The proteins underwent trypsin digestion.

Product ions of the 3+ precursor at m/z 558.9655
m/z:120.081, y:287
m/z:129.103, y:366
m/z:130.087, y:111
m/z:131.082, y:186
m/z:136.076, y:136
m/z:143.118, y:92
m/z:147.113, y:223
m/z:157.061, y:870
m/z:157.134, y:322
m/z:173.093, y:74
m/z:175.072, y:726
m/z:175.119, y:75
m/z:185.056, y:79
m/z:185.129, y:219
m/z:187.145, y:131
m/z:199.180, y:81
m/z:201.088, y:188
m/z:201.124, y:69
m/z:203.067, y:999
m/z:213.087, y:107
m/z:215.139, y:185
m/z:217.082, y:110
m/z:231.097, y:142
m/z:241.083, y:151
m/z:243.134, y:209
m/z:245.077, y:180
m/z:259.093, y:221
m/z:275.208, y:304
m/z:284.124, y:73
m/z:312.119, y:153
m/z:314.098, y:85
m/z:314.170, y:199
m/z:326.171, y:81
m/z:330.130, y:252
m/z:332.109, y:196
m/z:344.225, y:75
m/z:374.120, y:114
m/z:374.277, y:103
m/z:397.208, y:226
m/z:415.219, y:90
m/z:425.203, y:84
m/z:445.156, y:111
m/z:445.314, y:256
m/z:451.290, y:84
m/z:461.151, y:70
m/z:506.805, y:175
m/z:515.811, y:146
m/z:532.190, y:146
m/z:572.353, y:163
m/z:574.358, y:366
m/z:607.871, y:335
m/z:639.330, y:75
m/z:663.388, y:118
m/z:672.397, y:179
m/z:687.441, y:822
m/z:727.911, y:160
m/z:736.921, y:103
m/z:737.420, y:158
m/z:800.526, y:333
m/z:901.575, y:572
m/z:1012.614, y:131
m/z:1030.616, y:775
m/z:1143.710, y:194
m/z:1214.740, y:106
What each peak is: y1-H2O = 129.103, y1-NH3 = 130.087, y1 = 147.113, int(AI-CO) = 157.134, int(EA-CO) = 173.093, a2 = 175.072, b2-H2O = 185.056, int(AI) = 185.129, int(TI-CO) = 187.145, int(EA) = 201.088, b2 = 203.067, int(ET-H2O) = 213.087, int(TI) = 215.139, int(DE-CO) = 217.082, int(ET) = 231.097, int(EE-H2O) = 241.083, int(IE) = 243.134, int(DE) = 245.077, int(EE) = 259.093, y2 = 275.208, int(EEA-H2O) = 312.119, b3-H2O = 314.098, int(EAI) = 314.170, int(EEA) = 330.130, b3 = 332.109, y6++ = 344.225, int(DEE) = 374.120, y3 = 374.277, int(AIET) = 415.219, int(DEEA) = 445.156, y4 = 445.314, y8++ = 451.290, b4 = 461.151, y9-H2O++ = 506.805, y9++ = 515.811, b5 = 532.190, y10++ = 572.353, y5 = 574.358, y11++ = 607.871, y12-H2O++ = 663.388, y12++ = 672.397, y6 = 687.441, y13-H2O++ = 727.911, y13++ = 736.921, y13++ isotope = 737.420, y7 = 800.526, y8 = 901.575, y9-H2O = 1012.614, y9 = 1030.616, y10 = 1143.710, y11 = 1214.740
ID: SDEEAIETILEAVKK, probability 99%
Elemental formula: C72H123N17O28; Share of listed intensity explained: 83%; Cleavages seen: 13 of 14; Observed mass: 1673.875 Da; Residues whose order the peaks leave open: S1-D2